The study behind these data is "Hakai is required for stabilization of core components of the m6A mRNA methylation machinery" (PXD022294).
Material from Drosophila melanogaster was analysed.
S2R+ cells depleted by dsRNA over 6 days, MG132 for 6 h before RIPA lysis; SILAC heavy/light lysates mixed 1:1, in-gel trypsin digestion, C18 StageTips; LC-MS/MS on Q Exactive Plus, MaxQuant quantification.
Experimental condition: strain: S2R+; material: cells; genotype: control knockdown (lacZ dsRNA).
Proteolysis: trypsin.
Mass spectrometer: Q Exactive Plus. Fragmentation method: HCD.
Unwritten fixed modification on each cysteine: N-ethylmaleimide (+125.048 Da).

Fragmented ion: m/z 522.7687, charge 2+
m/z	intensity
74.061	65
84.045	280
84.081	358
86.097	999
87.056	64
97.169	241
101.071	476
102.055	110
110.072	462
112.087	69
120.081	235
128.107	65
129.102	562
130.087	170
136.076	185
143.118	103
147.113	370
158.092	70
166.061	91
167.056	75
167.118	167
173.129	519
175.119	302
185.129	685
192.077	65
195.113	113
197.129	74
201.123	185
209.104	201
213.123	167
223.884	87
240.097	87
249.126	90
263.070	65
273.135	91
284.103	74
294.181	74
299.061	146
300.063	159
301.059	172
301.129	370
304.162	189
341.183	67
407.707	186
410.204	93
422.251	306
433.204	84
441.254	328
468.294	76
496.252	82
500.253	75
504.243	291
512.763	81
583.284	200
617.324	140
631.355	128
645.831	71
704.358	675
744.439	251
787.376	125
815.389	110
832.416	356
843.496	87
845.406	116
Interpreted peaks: 175.119 [y1 +R] | 304.162 [y2 +E] | 433.204 [y3 +E] | 504.243 [y4 +A] | 617.324 [y5 +I] | 704.358 [y6 +S] | 832.416 [y7 +Q] | 213.123 [b2 +(ac)-GL] | 341.183 [b3 +Q] | 158.092 [y1-NH3] | 815.389 [y7-NH3] | 407.707 [y7-H2O++] | 195.113 [b2-H2O] | 410.204 [b4-H2O] | 185.129 [a2] | 84.045 [Imm-E-H2O] | 86.097 [Imm-L/I] | 101.071 [Imm-Q] | 102.055 [Imm-E] | 112.087 [Imm-R-NH3]
Top candidate: (ac)-GLQSIAEER, probability 0.75
Precursor neutral mass: 1043.523 Da